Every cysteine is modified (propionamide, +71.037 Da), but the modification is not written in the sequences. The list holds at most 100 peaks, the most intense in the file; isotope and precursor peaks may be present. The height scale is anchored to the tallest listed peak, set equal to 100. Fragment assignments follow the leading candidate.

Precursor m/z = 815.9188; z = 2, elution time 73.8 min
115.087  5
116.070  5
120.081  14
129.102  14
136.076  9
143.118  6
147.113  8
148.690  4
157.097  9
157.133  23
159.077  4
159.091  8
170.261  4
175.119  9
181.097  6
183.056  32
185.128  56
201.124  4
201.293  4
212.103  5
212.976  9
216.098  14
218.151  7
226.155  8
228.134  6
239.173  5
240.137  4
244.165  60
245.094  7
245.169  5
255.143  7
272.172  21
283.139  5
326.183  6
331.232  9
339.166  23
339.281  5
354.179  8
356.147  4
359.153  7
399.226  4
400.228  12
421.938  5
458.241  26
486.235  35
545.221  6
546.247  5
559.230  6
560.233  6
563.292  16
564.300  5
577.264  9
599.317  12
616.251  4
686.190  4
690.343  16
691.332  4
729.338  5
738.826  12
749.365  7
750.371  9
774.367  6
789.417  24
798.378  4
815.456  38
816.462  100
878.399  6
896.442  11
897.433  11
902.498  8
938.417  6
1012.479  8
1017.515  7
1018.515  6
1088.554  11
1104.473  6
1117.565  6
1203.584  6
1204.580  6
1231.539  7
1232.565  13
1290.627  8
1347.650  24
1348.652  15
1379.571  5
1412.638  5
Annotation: 147.113 y(1)+ +K, 244.165 y(2)+ +P, 577.264 y(4)+ +W(+31.99)D, 690.343 y(5)+ +I, 789.417 y(6)+ +V, 902.498 y(7)+ +I, 1017.515 y(8)+ +D, 1088.554 y(9)+ +A, 1203.584 y(10)+ +D, 1290.627 y(11)+ +S, 1347.650 y(12)+ +G, 185.128 b(2)+ +IA, 729.338 b(8)+, 129.102 y(1)-H2O+, 226.155 y(2)-H2O+, 750.371 y(14)-H2O++, 157.133 a(2)+, 228.134 AVG internal, 359.153 VGSD internal, 399.226 ADIV internal, 159.091 imm W, 245.169 y(2)+ 13C, 1018.515 y(8)+ 13C, 1204.580 y(10)+ 13C, 1348.652 y(12)+ 13C
Peptide candidates:
1. IAVGSDADIVIW(+31.99)DPK, strong
Precursor error: -1.2 ppm
Explained intensity: 35%
Bond coverage: 12 of 14
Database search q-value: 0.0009
Neutral mass: 1629.823 Da

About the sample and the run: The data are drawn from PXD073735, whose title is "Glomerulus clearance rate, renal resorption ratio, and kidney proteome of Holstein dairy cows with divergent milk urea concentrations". Organism: Bos taurus. Recorded for this sample: strain: German Holstein; material: kidney cortex and medulla; medium: total mixed ration, 15% crude protein. Proteolysis was carried out with trypsin. What were the spectra measured on? Q Exactive HF.